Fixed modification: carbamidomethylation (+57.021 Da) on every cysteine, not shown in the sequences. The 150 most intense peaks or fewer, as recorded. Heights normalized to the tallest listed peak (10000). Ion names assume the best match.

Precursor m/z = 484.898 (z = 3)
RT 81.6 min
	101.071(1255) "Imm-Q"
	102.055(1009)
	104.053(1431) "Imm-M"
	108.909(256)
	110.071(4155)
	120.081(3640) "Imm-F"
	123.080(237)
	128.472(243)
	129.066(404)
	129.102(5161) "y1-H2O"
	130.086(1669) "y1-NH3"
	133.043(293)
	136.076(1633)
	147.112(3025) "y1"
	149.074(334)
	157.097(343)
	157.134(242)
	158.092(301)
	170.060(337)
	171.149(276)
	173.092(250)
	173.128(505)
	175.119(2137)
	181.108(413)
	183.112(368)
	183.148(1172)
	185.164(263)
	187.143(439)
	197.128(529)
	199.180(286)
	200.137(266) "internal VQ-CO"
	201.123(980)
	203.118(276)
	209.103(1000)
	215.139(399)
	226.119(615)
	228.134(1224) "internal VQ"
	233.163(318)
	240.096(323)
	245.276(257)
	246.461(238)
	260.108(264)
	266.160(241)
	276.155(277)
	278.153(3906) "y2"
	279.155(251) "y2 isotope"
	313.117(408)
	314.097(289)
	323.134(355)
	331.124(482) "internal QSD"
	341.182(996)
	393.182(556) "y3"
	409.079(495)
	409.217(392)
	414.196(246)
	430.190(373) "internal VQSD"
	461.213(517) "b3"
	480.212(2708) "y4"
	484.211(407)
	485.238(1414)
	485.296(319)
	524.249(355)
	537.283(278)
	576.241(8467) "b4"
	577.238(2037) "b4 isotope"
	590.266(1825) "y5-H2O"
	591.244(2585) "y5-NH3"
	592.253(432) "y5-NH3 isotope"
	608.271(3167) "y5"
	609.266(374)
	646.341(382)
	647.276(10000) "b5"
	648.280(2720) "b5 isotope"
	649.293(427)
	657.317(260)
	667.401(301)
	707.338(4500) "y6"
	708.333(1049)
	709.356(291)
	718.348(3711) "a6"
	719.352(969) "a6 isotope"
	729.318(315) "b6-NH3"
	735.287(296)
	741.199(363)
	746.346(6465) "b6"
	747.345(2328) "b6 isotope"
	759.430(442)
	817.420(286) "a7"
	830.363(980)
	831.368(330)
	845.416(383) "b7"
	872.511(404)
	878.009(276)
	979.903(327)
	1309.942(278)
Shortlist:
#1 (ac)-RFDDAVVQSDMK (prob. 80%)
Precursor neutral mass: 1451.672 Da

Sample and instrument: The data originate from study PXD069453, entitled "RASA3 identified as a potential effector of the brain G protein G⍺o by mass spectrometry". Derived from Mus musculus. Experimental condition: material: whole brain lysate immunoprecipitate; treatment: control IgG IP; extract: gel plug in-gel tryptic digest. Proteins were subjected to digestion with trypsin. Note that the data were acquired on Q Exactive Plus with HCD fragmentation.